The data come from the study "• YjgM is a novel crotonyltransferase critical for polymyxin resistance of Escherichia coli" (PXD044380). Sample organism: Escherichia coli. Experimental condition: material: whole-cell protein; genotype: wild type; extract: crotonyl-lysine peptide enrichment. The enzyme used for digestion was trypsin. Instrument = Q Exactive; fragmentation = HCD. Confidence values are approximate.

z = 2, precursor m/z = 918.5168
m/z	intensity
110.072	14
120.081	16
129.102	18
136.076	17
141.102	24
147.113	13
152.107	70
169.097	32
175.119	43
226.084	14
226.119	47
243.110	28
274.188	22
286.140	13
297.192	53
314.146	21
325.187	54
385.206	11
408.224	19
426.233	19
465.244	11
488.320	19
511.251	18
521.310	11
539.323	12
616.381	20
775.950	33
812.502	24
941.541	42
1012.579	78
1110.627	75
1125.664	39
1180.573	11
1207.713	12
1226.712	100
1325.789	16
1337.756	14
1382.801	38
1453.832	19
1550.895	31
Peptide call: ADVPAGVTLAEK[+68.0262]QTLVR (0.90)
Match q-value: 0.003 | Specificity: one end was not made by the enzyme | Stretches of unproven order: A1-V3, T14-L15
Marked peaks:
110.072	14	none
120.081	16	none
129.102	18	none
136.076	17	none
141.102	24	internal PA-CO
147.113	13	none
152.107	70	none
169.097	32	internal PA
175.119	43	y1
226.084	14	none
226.119	47	internal PAG
243.110	28	none
274.188	22	y2
286.140	13	b3
297.192	53	internal K[+68.0262]Q-CO
314.146	21	none
325.187	54	internal K[+68.0262]Q
385.206	11	none
408.224	19	internal K[+68.0262]QT-H2O
426.233	19	internal K[+68.0262]QT
465.244	11	none
488.320	19	y4
511.251	18	b6
521.310	11	none
539.323	12	internal K[+68.0262]QTL
616.381	20	y5
775.950	33	y14 2+
812.502	24	y6
941.541	42	y7
1012.579	78	y8
1110.627	75	none
1125.664	39	y9
1180.573	11	none
1207.713	12	none
1226.712	100	y10
1325.789	16	y11
1337.756	14	none
1382.801	38	y12
1453.832	19	y13
1550.895	31	y14